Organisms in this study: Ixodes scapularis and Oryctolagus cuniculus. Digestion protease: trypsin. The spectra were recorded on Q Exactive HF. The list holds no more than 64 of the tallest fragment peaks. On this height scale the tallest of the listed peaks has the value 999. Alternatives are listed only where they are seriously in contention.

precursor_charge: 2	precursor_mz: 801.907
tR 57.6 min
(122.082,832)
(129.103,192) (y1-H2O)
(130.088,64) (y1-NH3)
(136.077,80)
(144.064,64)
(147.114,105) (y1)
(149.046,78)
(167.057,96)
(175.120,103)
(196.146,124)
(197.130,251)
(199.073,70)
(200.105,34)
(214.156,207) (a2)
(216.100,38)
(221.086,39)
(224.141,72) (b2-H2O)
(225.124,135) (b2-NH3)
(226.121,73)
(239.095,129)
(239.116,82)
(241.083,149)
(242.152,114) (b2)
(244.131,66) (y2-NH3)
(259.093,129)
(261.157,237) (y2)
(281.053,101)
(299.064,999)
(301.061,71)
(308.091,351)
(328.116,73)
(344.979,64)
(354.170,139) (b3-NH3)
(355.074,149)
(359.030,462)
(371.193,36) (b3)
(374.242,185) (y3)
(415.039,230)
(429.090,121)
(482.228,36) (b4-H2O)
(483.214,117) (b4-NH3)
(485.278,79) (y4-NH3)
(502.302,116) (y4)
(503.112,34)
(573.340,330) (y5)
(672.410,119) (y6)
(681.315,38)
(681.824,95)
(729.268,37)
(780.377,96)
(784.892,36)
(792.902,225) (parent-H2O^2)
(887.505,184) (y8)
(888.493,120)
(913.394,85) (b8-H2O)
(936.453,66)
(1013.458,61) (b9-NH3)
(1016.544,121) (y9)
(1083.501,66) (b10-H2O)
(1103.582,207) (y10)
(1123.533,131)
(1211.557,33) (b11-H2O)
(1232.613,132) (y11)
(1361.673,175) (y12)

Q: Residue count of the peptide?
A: Its length is 14 residues.

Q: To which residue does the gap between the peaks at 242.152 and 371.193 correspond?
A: The spacing comes out at 129.041. That corresponds to glutamate (E), residue mass 129.043.

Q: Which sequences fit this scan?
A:
#1 QLEESESQVAQLNK | secure

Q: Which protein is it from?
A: Putative myosin class i heavy chain (A0A4D5S0C3, Ixodes scapularis), residues 1285 to 1298; number of other genes with the same peptide: 1.

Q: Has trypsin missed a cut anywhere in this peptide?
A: No missed cleavages.

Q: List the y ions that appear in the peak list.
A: y1, y2, y3, y4, y5, y6, y8, y9, y10, y11 and y12.